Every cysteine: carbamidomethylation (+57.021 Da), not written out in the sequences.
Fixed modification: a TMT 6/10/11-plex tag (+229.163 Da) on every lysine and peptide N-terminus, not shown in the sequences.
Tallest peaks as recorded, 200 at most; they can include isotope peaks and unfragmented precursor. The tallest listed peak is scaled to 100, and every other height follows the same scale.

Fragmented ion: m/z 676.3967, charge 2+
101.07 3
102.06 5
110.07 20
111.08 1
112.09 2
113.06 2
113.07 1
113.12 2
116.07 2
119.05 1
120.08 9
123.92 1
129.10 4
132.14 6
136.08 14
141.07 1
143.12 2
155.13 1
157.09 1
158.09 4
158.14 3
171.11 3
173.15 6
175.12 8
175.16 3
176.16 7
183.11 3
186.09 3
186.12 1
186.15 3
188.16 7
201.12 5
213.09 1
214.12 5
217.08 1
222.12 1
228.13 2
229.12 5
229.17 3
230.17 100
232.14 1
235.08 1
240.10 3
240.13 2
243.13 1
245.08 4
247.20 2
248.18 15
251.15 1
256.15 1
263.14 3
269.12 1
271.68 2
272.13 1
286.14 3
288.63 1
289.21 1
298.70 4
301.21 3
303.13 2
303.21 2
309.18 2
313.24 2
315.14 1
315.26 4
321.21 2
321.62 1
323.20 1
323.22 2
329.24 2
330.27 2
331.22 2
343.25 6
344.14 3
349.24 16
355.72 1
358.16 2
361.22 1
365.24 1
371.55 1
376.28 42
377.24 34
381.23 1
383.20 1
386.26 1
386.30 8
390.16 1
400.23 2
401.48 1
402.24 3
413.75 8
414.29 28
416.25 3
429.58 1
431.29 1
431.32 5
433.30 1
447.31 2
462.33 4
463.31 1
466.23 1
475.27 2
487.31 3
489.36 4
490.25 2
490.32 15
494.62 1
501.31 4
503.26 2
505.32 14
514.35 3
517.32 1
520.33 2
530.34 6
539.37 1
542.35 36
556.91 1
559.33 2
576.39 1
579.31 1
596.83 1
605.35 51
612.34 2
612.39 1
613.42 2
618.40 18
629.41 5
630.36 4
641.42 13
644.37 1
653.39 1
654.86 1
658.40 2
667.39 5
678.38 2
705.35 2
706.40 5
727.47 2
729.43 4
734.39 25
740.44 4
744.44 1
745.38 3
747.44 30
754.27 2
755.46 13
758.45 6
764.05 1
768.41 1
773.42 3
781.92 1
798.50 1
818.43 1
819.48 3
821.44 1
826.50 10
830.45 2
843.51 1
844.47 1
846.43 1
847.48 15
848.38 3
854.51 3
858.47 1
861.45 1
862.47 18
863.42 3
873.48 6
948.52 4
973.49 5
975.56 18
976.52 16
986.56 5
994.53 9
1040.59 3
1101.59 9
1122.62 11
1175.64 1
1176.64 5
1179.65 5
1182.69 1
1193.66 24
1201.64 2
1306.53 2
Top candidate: FLDELEK (prob. 99%)
PTMs: only the fixed ones; Theoretical neutral mass: 1350.7801 Da; Precursor error: -0.9 ppm; Intensity explained: 45%; Bonds covered: 6 of 6; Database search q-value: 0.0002; From protein: Global transcriptional regulator CodY (codY, P63843); Protein positions: 249-255; Taxon: Staphylococcus aureus; Observed mass: 1350.779 Da; Stretches of unproven order: none
Fragment annotation:
* 376.28 = y1
* 505.32 = y2
* 618.40 = y3
* 747.44 = y4
* 862.47 = y5
* 975.56 = y6
* 377.24 = b1
* 490.32 = b2
* 605.35 = b3
* 734.39 = b4
* 847.48 = b5
* 976.52 = b6
* 487.31 = y2-H2O
* 729.43 = y4-H2O
* 844.47 = y5-H2O
* 349.24 = a1
* 462.33 = a2
* 706.40 = a4
* 819.48 = a5
* 948.52 = a6
* 667.39 = precursor-H2O++
* 358.16 = int. LDE
* 102.06 = E immonium
* 120.08 = F immonium
* 230.17 = intact tag

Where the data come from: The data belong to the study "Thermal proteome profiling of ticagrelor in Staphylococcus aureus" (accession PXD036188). This one is from Staphylococcus aureus. Protease used: trypsin. Spectra from Q Exactive.